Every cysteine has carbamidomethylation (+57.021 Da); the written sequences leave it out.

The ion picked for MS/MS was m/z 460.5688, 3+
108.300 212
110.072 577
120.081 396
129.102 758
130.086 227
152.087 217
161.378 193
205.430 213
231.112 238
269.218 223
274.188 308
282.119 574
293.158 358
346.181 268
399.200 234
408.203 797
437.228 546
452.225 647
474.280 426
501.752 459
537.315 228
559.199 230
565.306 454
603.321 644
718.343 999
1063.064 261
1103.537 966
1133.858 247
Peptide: SGHLGLPDEGNRK
How sure: strong
Modifications: none | Formula: C57H94N20O20 | Mass error: -7.8 ppm | Cleavages seen: 6 of 12 | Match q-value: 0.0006 | Measured neutral mass: 1378.685 Da | Stretches of unproven order: S1-H3, L4-G5, G10-K13
Assignments: imm(H) (110.07); y_1-H2O (129.10); y_1-NH3 (130.09); b_3 (282.12); y_5-H2O++ (293.16); y_7-H2O++ (399.20); y_7++ (408.20); b_5 (452.23); y_4 (474.28); a_6 (537.32); b_6 (565.31); y_5 (603.32); y_6 (718.34)

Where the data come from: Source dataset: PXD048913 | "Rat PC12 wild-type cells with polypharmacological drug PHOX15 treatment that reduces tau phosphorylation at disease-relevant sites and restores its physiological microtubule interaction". Material from Rattus norvegicus was analysed. The protein sample was treated with trypsin for digestion. These spectra were measured on Q Exactive.